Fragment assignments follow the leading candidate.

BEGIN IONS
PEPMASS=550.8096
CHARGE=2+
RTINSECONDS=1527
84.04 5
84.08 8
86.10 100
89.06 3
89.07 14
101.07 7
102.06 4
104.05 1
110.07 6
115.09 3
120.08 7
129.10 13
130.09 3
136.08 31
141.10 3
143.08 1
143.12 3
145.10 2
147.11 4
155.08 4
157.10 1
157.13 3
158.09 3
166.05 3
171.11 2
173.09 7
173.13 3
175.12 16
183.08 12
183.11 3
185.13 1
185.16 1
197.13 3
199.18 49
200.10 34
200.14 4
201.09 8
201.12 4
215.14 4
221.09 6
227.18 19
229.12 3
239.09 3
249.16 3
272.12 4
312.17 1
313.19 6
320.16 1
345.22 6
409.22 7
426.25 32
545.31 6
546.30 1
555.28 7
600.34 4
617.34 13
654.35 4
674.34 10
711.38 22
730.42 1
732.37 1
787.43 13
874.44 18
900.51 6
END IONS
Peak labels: 175.12 -> y1 | 426.25 -> y4 | 555.28 -> y5 | 654.35 -> y6 | 711.38 -> y7 | 874.44 -> y8 | 227.18 -> b2 | 158.09 -> y1-17 | 312.17 -> y3-17 | 409.22 -> y4-17 | 199.18 -> a2 | 129.10 -> int(GV-28) | 155.08 -> int(PG) | 157.10 -> int(GV) | 201.12 -> int(VE-28) | 221.09 -> int(YG) | 229.12 -> int(VE) | 320.16 -> int(YGV) | 84.04 -> E-18 immonium | 86.10 -> L/I immonium | 102.06 -> E immonium | 136.08 -> Y immonium
What it could be:
  LLYGVEPGPR (near certain)
Mods: none | Calculated mass: 1099.6026 Da | Mass error: +1.9 ppm | Explained intensity: 60% | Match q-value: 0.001 | Residues whose order the peaks leave open: P7-P9

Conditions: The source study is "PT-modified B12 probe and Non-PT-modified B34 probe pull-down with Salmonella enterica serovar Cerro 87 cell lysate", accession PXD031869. Sample origin: Salmonella enterica subsp. enterica serovar Cerro. Experimental condition: strain: Cerro 87; material: cell lysate pull-down; medium: LB; treatment: PT-modified DNA probe B12 pull-down. The digest was prepared with trypsin. Instrument = Q Exactive.